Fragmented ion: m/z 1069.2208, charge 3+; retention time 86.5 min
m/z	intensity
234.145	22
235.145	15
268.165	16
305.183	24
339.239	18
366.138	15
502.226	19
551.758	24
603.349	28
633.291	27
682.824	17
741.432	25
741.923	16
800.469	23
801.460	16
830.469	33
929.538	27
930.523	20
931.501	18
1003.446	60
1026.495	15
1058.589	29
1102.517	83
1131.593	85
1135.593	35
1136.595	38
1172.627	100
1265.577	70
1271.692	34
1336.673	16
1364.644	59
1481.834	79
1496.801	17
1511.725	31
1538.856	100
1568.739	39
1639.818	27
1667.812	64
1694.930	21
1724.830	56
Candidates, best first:
#1 NPREDYLDVYVFGVGPLVNQ(deam)VNINALASK (high, 85%)
#2 NPREDYLDVYVFGVGPLVN(deam)QVNINALASK (very low, 5%)
Same sequence; the site is what is uncertain.
Molecular formula: C145H225N37O45 | Calculated monoisotopic mass: 3204.6455 Da | Error: -1.5 ppm | Matched intensity: 76% | Backbone bonds with an ion: 16 of 28 | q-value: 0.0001 | Neutral mass: 3204.641 Da | Residues whose order the peaks leave open: N1-D8, P16-L17, N22-I23, N24-L26, S28-K29
Ion assignments, taking the likeliest candidate: 234.15 = y2; 268.17 = int GPL; 305.18 = y3; 502.23 = b8^2+; 551.76 = b9^2+; 603.35 = y6; 633.29 = b10^2+; 682.82 = b11^2+; 741.43 = y14^2+; 830.47 = y8; 929.54 = y9; 1003.45 = b8; 1058.59 = y10; 1102.52 = b9; 1172.63 = y11; 1265.58 = b10; 1271.69 = y12; 1364.64 = b11; 1481.83 = y14; 1511.73 = b12; 1538.86 = y15; 1568.74 = b13; 1639.82 = a14; 1667.81 = b14; 1694.93 = y17; 1724.83 = b15

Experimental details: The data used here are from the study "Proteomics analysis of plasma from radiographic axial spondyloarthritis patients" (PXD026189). Biological source: Homo sapiens. Experimental condition: material: depleted plasma; treatment: adalimumab; clinical group: axial spondyloarthritis, non-responder. Digestion was done with trypsin. The experiment used Q Exactive HF as its mass spectrometer.